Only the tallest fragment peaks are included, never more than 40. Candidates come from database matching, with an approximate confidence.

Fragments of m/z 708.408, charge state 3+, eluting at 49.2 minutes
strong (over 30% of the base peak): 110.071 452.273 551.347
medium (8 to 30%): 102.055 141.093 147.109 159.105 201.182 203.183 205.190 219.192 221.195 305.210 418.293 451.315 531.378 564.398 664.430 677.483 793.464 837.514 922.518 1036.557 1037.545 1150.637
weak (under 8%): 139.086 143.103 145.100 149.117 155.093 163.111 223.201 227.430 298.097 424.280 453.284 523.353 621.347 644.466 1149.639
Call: (itraq8)-FVIEENLHC(cam)IIK(itraq8) 0.99
Mods: an iTRAQ 8-plex tag on the N-terminus, carbamidomethylation on C9 and an iTRAQ 8-plex tag on K12 | Theoretical neutral mass: 2122.2070 Da | Explained intensity: 56% | Bond coverage: 10 of 11 | Measured neutral mass: 2122.202 Da
Assigned peaks:
* 102.055 = immonium E
* 110.071 = immonium H
* 298.097 = internal HC(cam)
* 305.210 = tag ion
* 424.280 = a(1)
* 451.315 = y(1)
* 523.353 = a(2)
* 551.347 = b(2)
* 564.398 = y(2)
* 664.430 = b(3)
* 677.483 = y(3)
* 793.464 = b(4)
* 837.514 = y(4)
* 922.518 = b(5)
* 1036.557 = b(6)
* 1149.639 = b(7)
* 1150.637 = b(7) 13C

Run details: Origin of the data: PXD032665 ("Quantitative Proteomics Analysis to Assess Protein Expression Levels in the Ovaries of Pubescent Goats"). The sample is from Capra hircus. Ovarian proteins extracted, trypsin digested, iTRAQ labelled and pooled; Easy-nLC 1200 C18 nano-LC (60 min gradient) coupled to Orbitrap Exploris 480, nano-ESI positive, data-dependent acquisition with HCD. Sample details: strain: Anhui white goat; material: ovary; itraq mix: prepubertal and pubertal ovaries. The peptides result from digestion with trypsin.